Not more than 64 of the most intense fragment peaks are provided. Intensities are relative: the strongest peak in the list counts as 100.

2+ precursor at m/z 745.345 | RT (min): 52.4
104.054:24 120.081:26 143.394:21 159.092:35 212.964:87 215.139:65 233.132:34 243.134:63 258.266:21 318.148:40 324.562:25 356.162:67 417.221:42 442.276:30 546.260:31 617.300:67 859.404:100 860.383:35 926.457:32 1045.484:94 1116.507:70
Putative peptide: ELMAWNQAENQR
Confidence in the match: very high, 99%
Could also be: none in contention
Modified residues: none | Elemental formula: C62H96N20O21S | Share of listed intensity explained: 65% | Cleavages seen: 7 of 11 | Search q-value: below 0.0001 | Protein: Small ribosomal subunit protein mS26 (MRPS26, Q3SZ86) | Protein positions: 104-115 | Organism: Bos taurus | Order taken from the database: E1-L2, N6-Q7, N10-R12
Assignments:
104.054 24 Imm-M
120.081 26 ?
143.394 21 ?
159.092 35 Imm-W
212.964 87 ?
215.139 65 a2
233.132 34 ?
243.134 63 b2
258.266 21 ?
318.148 40 ?
324.562 25 ?
356.162 67 b3-H2O
417.221 42 y3
442.276 30 ?
546.260 31 y4
617.300 67 y5
859.404 100 y7
860.383 35 ?
926.457 32 ?
1045.484 94 y8
1116.507 70 y9

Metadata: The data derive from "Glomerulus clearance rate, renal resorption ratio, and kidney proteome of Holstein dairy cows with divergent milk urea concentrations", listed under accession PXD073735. The sample under study is from Bos taurus. Recorded for this sample: strain: German Holstein; material: kidney cortex and medulla; medium: total mixed ration, 15% crude protein. Proteolytic enzyme: trypsin. Mass spectrometer: Q Exactive HF.